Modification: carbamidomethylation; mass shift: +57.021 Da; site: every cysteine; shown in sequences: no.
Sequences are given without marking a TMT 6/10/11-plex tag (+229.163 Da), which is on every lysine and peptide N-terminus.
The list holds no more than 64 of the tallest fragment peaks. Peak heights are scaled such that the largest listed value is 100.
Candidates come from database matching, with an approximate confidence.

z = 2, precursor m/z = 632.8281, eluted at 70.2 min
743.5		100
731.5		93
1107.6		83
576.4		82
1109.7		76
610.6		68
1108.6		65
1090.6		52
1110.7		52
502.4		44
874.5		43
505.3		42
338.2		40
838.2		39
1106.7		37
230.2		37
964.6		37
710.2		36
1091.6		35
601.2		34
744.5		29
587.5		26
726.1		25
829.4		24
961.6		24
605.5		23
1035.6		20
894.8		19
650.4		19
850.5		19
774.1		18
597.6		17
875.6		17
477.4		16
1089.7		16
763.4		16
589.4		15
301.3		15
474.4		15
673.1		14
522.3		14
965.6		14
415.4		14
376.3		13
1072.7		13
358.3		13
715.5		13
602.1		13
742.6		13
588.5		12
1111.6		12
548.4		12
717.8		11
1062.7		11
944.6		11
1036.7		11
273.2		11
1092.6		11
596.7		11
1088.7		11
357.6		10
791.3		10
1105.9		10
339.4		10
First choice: ANSLQMSER, 0.99
Molecular formula: C48[13C]4H90N15[15N]O18S
Matched intensity: 31%
Backbone bonds with an ion: 8 of 8
Protein match: Nebulin (Neb, A0A571BF58)
Position in protein: 4166-4174
Protein's organism: Mus musculus
Order not fixed by the main ion series: none
Annotation: b5 at 743.5 | b8 at 1090.6 | b3 at 502.4 | b6 at 874.5 | y8 at 964.6 | b8 13C at 1091.6 | b5 13C at 744.5 | b7 at 961.6 | y5 at 650.4 | y7 at 850.5 | b6 13C at 875.6 | y6 at 763.4 | b1 at 301.3 | a3 at 474.4 | y4 at 522.3 | y8 13C at 965.6 | b2 at 415.4 | a5 at 715.5 | a8 at 1062.7 | b7-NH3 at 944.6 | a1 at 273.2

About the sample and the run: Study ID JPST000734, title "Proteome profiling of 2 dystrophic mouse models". This sample is of Mus musculus origin. Sample conditions: strain: C57BL/6 background; material: tibialis anterior muscle; health: mixed: healthy and Duchenne muscular dystrophy models; time: 16 weeks of age; multiplexed genotypes: wild type, mdx, mdx52 (3 mice each). Protease for the digest: trypsin. Spectra were recorded on Q Exactive using CID fragmentation. Low-resolution MS/MS; allow 0.5 m/z on fragment masses.